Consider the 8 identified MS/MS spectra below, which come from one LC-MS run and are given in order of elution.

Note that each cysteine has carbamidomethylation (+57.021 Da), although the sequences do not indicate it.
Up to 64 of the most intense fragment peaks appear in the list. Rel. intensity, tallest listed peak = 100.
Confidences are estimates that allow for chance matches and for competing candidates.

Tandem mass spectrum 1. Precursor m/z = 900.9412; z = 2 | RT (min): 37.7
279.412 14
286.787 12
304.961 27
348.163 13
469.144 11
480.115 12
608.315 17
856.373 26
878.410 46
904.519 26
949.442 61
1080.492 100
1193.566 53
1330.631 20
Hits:
1) LTQQHLMAMTSQAQGR (prob. 90%)
Monoisotopic mass: 1799.8771 Da | Share of listed intensity explained: 68% | Cleavages seen: 5 of 15 | Protein match: Synaptonemal complex protein 2 (Sycp2, Q9CUU3) | Neutral mass: 1799.868 Da | Order not shown by the fragments: L1-Q4, M9-R16
Peak labels:
y(8): 878.410
y(9): 949.442
y(10): 1080.492
y(11): 1193.566
y(12): 1330.631
b(5): 608.315

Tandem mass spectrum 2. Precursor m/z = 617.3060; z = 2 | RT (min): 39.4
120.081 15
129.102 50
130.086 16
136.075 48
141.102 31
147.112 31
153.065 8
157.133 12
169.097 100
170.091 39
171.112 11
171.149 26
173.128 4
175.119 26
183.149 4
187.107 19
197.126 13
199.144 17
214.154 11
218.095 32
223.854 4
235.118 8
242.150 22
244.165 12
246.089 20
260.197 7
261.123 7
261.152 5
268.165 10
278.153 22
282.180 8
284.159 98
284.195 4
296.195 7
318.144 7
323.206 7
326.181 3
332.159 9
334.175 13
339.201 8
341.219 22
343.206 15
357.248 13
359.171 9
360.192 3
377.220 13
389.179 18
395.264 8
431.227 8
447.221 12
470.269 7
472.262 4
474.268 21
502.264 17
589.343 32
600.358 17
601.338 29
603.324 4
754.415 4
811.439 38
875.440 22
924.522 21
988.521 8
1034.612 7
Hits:
1) NMLGSQM[Oxidation]LPAR (prob. 90%)
Monoisotopic mass: 1232.6006 Da | Share of listed intensity explained: 18% | Cleavages seen: 5 of 10 | Protein match: WD repeat-containing protein 18 (Wdr18, Q4VBE8) | Neutral mass: 1232.597 Da | Order not shown by the fragments: N1-M2, G4-Q6, M7-L8, P9-A10
Peak labels:
y(1): 175.119
y(3): 343.206
y(5): 603.324
y(8): 875.440
y(9): 988.521
b(2): 246.089
b(3): 359.171
y(3)-NH3: 326.181
y(7)-CH4SO: 754.415
y(8)-CH4SO: 811.439
y(9)-CH4SO: 924.522
a(2): 218.095

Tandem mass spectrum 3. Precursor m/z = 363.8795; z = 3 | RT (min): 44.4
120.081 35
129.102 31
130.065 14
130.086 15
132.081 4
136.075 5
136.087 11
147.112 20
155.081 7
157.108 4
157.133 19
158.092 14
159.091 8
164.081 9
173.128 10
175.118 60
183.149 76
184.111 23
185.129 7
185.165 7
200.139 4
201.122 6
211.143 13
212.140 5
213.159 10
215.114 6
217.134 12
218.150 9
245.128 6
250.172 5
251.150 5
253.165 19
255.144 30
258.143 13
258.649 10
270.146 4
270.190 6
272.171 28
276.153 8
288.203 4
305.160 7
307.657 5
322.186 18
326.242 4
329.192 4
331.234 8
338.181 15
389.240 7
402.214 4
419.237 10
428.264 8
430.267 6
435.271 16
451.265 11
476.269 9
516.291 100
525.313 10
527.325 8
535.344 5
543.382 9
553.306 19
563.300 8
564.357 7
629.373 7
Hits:
1) KLWVSSLEK (prob. 90%)
Monoisotopic mass: 1088.6230 Da | Share of listed intensity explained: 15% | Cleavages seen: 6 of 8 | Neutral mass: 1088.617 Da | Order not shown by the fragments: K1-W3
Peak labels:
y(1): 147.112
y(2): 276.153
y(3): 389.240
y(4): 476.269
y(5): 563.300
b(3): 428.264
b(4): 527.325
y(1)-H2O: 129.102
y(1)-NH3: 130.086
y(2)-H2O: 258.143
immonium W: 159.091

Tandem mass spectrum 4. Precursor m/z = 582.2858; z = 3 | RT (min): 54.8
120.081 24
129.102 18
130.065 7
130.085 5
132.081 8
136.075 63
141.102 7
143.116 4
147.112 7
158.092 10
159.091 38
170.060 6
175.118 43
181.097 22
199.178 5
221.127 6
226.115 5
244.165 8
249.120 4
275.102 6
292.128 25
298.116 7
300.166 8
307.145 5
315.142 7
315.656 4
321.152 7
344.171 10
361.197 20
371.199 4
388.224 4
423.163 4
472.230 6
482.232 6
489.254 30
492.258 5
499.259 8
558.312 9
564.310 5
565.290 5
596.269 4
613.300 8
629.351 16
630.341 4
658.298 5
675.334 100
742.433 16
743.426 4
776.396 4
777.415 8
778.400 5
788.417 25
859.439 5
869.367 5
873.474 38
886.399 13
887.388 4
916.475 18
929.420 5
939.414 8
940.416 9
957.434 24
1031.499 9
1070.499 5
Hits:
1) KGNAQNTDGAIWQWR (prob. 99%)
Monoisotopic mass: 1743.8441 Da | Share of listed intensity explained: 51% | Cleavages seen: 12 of 14 | Protein match: E3 ubiquitin-protein ligase TRIP12 (Trip12, G5E870) | Neutral mass: 1743.836 Da | Order not shown by the fragments: K1-N3
Peak labels:
y(1): 175.118
y(2): 361.197
y(3): 489.254
y(4): 675.334
y(5): 788.417
y(7): 916.475
y(8): 1031.499
b(3): 300.166
b(4): 371.199
b(5): 499.259
b(6): 613.300
b(9): 886.399
b(10): 957.434
y(1)-NH3: 158.092
y(2)-NH3: 344.171
y(3)-NH3: 472.230
b(5)-NH3: 482.232
b(6)-NH3: 596.269
b(9)-NH3: 869.367
b(10)-H2O: 939.414
b(10)-NH3: 940.416
WQ internal: 315.142
immonium W: 159.091

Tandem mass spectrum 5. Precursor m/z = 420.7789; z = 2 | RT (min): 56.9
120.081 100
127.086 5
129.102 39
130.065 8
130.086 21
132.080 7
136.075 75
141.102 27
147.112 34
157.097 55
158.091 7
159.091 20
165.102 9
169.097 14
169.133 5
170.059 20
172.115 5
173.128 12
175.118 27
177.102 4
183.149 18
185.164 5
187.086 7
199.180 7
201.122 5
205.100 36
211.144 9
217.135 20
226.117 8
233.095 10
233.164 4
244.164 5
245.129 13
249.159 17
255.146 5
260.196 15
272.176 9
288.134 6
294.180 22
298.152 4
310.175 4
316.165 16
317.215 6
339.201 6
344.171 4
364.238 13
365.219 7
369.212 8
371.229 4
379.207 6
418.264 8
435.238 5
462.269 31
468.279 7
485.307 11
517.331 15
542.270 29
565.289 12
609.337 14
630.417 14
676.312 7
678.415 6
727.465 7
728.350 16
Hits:
1) LPLSAVLK (prob. 90%)
Monoisotopic mass: 839.5480 Da | Share of listed intensity explained: 19% | Cleavages seen: 5 of 7 | Protein match: Separin (Espl1, P60330) | Neutral mass: 839.543 Da | Order not shown by the fragments: S4-V6
Peak labels:
y(1): 147.112
y(2): 260.196
y(5): 517.331
y(6): 630.417
y(7): 727.465
y(7) 2+: 364.238
b(2): 211.144
y(1)-H2O: 129.102
y(1)-NH3: 130.086
a(2): 183.149

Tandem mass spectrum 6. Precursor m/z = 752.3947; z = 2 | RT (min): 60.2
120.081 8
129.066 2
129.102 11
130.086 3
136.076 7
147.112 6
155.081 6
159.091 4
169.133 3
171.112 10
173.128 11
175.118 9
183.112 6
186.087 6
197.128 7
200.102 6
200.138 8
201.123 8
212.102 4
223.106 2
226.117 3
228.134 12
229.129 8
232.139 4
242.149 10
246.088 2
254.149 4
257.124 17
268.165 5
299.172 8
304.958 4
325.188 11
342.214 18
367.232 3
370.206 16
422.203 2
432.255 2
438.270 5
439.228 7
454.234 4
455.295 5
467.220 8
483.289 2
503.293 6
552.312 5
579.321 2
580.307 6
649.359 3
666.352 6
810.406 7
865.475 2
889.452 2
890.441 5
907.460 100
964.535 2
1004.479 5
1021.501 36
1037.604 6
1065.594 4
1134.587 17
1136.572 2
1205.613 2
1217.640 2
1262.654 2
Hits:
1) QLGAISQGM[Oxidation]SVQLR (prob. 90%)
Monoisotopic mass: 1502.7875 Da | Share of listed intensity explained: 27% | Cleavages seen: 5 of 13 | Protein match: Nuclear receptor corepressor 2 (Ncor2, E9PY55) | Neutral mass: 1502.775 Da | Order not shown by the fragments: Q1-L2, S6-L13
Peak labels:
y(1): 175.118
y(9): 1021.501
y(10): 1134.587
y(11): 1205.613
y(12): 1262.654
b(2): 242.149
b(3): 299.172
b(4): 370.206
b(5): 483.289
y(9)-NH3: 1004.479
b(6)-H2O: 552.312
a(4): 342.214
a(5): 455.295

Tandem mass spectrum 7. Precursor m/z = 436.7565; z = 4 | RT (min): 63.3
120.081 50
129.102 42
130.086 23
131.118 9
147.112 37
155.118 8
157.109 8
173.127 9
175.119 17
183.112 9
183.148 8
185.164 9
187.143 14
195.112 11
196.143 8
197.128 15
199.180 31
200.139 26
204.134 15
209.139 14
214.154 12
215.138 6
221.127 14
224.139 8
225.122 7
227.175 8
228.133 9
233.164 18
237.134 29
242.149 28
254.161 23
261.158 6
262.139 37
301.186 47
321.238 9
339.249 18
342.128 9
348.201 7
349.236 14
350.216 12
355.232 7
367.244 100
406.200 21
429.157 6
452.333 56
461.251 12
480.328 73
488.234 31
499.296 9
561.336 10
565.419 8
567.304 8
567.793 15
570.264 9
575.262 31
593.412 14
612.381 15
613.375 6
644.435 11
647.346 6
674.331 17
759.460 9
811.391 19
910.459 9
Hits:
1) RPLILQLVHVSPEDK (prob. 99%)
Monoisotopic mass: 1743.0043 Da | Share of listed intensity explained: 64% | Cleavages seen: 11 of 14 | Protein match: Dynamin-1-like protein (Dnm1l, Q8K1M6) | Neutral mass: 1742.997 Da | Order not shown by the fragments: R1-P2, Q6-L7, P12-E13
Peak labels:
y(1): 147.112
y(2): 262.139
y(4): 488.234
y(5): 575.262
y(6): 674.331
y(7): 811.391
y(7) 2+: 406.200
y(8): 910.459
b(2): 254.161
b(3): 367.244
b(4): 480.328
b(5): 593.412
y(1)-H2O: 129.102
y(1)-NH3: 130.086
y(10)-H2O 2+: 567.304
y(10)-NH3 2+: 567.793
b(2)-NH3: 237.134
b(3)-H2O: 349.236
b(3)-NH3: 350.216
b(3)-H2O 2+: 175.119
a(3): 339.249
a(4): 452.333
a(5): 565.419
LI-CO internal: 199.180
LQ-CO internal: 214.154
LI internal: 227.175
LQ internal: 242.149
PED internal: 342.128
ILQ internal: 355.232
SPED internal: 429.157

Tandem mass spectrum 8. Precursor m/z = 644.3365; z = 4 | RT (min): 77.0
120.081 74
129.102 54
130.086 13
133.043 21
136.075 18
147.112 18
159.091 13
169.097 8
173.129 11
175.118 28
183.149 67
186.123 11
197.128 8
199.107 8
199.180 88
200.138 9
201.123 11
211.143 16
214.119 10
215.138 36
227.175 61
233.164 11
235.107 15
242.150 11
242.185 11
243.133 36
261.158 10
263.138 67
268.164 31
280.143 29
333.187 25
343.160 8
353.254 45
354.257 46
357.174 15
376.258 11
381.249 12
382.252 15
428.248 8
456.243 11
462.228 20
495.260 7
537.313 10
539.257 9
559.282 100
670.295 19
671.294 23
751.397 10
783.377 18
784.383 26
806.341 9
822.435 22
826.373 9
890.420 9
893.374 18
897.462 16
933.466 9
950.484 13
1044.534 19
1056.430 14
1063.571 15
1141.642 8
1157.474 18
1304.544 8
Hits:
1) ILLENVLKPLHFTYSSCPEASR (prob. 99%)
Monoisotopic mass: 2573.3312 Da | Share of listed intensity explained: 42% | Cleavages seen: 12 of 21 | Protein match: Ubiquitin-protein ligase E3C (Ube3c, Q80U95) | Neutral mass: 2573.317 Da | Order not shown by the fragments: L3-L7, P9-H11, S16-C17, A20-S21
Peak labels:
y(1): 175.118
y(3): 333.187
y(4): 462.228
y(5): 559.282
y(5) 2+: 280.143
y(7): 806.341
y(8): 893.374
y(9): 1056.430
y(10): 1157.474
y(11): 1304.544
y(14) 2+: 826.373
y(15) 2+: 890.420
y(20) 3+: 783.377
b(2): 227.175
a(2): 199.180
ENV internal: 343.160
LEN internal: 357.174
LENV internal: 456.243
immonium F: 120.081
immonium C(cam): 133.043
immonium Y: 136.075

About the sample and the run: The origin of the sample is Mus musculus. The sample: material: male germ cells; fraction: fraction 5. The proteins were cleaved with trypsin. Instrument used: Q Exactive HF. Fragmentation used: HCD.